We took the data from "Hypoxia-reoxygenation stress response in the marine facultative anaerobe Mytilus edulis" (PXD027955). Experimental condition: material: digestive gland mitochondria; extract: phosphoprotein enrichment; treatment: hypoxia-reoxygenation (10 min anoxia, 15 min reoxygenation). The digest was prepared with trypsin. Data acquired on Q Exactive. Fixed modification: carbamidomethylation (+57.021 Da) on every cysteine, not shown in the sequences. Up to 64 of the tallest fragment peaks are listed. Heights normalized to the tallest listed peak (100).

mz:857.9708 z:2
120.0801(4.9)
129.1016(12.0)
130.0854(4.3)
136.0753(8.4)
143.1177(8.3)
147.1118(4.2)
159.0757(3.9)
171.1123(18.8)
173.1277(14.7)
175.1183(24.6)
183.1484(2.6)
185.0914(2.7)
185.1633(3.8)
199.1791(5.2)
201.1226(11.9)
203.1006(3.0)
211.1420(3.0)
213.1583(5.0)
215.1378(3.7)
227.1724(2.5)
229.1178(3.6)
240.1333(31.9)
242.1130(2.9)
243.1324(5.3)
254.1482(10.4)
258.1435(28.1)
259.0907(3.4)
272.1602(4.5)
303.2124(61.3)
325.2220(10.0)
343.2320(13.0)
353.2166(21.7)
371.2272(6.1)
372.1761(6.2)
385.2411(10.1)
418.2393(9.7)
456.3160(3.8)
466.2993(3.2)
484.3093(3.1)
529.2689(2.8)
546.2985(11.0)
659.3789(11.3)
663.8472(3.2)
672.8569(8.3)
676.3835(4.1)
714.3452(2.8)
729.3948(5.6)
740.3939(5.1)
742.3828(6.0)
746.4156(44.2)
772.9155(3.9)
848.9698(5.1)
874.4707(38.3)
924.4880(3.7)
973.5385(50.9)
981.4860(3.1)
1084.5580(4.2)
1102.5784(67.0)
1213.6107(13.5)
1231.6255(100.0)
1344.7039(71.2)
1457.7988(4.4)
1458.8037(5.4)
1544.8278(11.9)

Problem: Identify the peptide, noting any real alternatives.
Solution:
1) VASILEEVQSLQDKR 0.99

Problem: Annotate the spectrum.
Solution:
a2 143.1177
int(AS) 159.0757
b2 171.1123
int(SI-CO) 173.1277
y1 175.1183
int(IL-CO) 199.1791
int(SI) 201.1226
int(LE-CO) 215.1378
int(IL) 227.1724
int(EV) 229.1178
b3-H2O 240.1333
int(LE) 243.1324
int(ASI-H2O) 254.1482
b3 258.1435
int(EE) 259.0907
int(ASI) 272.1602
y2 303.2124
a4 343.2320
b4-H2O 353.2166
b4 371.2272
int(LEE) 372.1761
int(ASIL) 385.2411
y3 418.2393
a5 456.3160
b5-H2O 466.2993
b5 484.3093
y4-NH3 529.2689
y4 546.2985
y5 659.3789
y11-H2O²⁺ 663.8472
y11²⁺ 672.8569
y12²⁺ 729.3948
y6 746.4156
y13²⁺ 772.9155
p-H2O²⁺ 848.9698
y7 874.4707
y8 973.5385
y9 1102.5784
y10-H2O 1213.6107
y10 1231.6255
y11 1344.7039
y12 1457.7988
y12 isotope 1458.8037
y13 1544.8278

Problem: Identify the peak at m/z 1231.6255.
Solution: mz=1231.6255; ion=y10; description=the last 10 residues (EEVQSLQDKR), charge 1+

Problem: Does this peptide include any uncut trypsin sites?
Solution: Missed sites: 1, after K14.

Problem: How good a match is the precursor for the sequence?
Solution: The calculated m/z comes out at 857.9703, for an error of +0.5 ppm.

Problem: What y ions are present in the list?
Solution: y1, y2, y3, y4, y5, y6, y7, y8, y9, y10, y11, y12 and y13.